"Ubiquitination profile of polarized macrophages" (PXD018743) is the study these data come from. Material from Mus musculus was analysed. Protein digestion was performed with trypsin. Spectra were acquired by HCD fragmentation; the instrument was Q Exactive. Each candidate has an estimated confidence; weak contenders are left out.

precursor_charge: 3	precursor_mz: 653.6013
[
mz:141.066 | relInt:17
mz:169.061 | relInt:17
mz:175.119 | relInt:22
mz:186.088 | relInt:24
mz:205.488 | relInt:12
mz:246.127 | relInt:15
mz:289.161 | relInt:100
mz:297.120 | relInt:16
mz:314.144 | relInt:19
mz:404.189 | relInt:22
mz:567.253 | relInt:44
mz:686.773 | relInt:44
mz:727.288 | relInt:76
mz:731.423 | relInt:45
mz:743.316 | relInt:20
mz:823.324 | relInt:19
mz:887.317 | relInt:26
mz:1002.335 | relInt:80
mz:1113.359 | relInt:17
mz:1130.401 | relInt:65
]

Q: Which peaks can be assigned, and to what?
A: 175.12 is y1 +R, 289.16 is y2 +N, 404.19 is y3 +D, 567.25 is y4 +Y, 727.29 is y5 +C[Carbamidomethyl], 887.32 is y6 +C[Carbamidomethyl], 1002.34 is y7 +D, 1130.40 is y8 +Q, 686.77 is y9++ +K[GG], 743.32 is y10++ +L, 823.32 is y11++ +C[Carbamidomethyl], 186.09 is b2 +AN, 314.14 is b3 +Q, 169.06 is b2-NH3, 297.12 is b3-NH3

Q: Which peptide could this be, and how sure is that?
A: ANQC[Carbamidomethyl]LK[GG]QDC[Carbamidomethyl]C[Carbamidomethyl]YDNR, almost certain, 99%

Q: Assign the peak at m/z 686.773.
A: You are looking at y9++ at m/z 686.773, which corresponds to the last 9 residues (KQDCCYDNR), charge 2+.

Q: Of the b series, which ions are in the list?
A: b2 and b3.